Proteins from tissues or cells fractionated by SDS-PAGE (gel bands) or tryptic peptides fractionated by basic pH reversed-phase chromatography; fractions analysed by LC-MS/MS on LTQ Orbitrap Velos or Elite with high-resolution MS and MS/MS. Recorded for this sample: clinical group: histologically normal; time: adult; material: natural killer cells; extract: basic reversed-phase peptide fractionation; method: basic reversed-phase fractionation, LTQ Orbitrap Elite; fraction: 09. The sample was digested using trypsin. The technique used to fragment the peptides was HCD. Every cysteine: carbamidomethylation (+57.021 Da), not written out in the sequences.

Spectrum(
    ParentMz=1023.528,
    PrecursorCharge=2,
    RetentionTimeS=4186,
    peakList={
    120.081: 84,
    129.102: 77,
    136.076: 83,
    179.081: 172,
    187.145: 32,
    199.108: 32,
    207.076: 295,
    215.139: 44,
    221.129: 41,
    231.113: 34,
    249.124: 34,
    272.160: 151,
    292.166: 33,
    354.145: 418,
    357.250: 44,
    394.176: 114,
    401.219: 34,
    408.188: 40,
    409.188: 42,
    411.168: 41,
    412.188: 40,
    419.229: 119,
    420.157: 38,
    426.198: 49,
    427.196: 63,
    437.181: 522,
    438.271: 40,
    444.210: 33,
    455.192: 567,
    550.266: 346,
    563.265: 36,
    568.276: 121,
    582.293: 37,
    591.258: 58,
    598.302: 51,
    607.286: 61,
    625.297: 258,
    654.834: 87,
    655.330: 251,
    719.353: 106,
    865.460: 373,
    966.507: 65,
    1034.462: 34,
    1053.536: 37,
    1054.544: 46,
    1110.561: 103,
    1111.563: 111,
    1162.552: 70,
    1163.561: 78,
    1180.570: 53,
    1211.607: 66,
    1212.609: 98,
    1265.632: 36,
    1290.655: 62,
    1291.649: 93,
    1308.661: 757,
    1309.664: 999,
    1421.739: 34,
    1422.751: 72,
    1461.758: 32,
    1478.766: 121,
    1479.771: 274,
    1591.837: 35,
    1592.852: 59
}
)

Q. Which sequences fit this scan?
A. (+43.01)-YFTLGLPTGSTPLGCYKK, 0.90

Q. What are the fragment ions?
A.
120.081,imm(F)
129.102,y1-18
136.076,imm(Y)
179.081,a1
187.145,internal TL-28
199.108,internal PT
207.076,b1
215.139,internal TL
221.129,internal FT-28
231.113,internal FT-18
249.124,internal FT
272.160,internal TLG
292.166,internal YK
354.145,b2
419.229,internal FTLG
427.196,a3
437.181,b3-18
438.271,y3
444.210,internal PTGST
455.192,b3
550.266,b4-18
568.276,b4
591.258,internal PLGCY
598.302,y4
607.286,b5-18
625.297,b5
654.834,y12^2+
719.353,internal PLGCYK
865.460,y7
966.507,y8
1053.536,y9
1054.544,y9 isotope
1110.561,y10
1111.563,y10 isotope
1211.607,y11
1212.609,y11 isotope
1290.655,y12-18
1291.649,y12-18 isotope
1308.661,y12
1309.664,y12 isotope
1421.739,y13
1478.766,y14
1591.837,y15
1592.852,y15 isotope

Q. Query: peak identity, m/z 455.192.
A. m/z 455.192 is b3: the first 3 residues (YFT), charge 1+.